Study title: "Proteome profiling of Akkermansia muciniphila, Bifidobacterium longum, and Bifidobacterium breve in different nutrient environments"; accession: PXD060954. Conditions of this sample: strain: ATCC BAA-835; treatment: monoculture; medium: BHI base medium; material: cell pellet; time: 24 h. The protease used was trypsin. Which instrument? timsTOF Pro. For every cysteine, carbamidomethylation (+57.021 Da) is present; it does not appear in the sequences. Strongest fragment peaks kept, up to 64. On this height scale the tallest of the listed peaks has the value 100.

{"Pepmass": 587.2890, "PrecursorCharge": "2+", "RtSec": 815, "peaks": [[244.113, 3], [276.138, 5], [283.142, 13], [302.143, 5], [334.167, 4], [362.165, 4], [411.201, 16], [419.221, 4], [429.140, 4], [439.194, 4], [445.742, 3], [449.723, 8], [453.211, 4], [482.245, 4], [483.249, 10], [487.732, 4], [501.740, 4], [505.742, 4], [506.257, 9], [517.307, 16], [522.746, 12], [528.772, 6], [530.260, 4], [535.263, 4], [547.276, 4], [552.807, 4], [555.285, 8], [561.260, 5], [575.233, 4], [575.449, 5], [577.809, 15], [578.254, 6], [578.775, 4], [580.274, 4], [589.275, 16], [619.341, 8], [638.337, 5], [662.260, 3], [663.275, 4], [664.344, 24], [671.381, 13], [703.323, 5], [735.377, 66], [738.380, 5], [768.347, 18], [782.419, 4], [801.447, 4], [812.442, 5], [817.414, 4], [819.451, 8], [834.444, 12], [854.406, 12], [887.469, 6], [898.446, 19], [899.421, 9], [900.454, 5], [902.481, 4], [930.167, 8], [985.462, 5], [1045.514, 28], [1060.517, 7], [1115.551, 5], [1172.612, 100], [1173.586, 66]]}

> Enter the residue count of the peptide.
The peptide is 10 residues long.

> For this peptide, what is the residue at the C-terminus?
Arginine (R).

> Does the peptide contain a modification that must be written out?
Yes. What should be reported: oxidation on M6.

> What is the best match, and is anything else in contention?
GAFYAM[Oxidation]QTLR
Match confidence: high, 99%

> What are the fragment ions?
276.138 (b3), 411.201 (a4), 439.194 (b4), 449.723 (y7++), 453.211 (int(AFYA)), 517.307 (y4), 555.285 (parent-CH4SO++), 578.775 (parent-NH3++), 664.344 (y5), 671.381 (y6-CH4SO), 735.377 (y6), 834.444 (y7-CH4SO), 898.446 (y7), 1045.514 (y8)

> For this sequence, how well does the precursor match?
The m/z should be 587.2897 in theory, so the error is -1.2 ppm.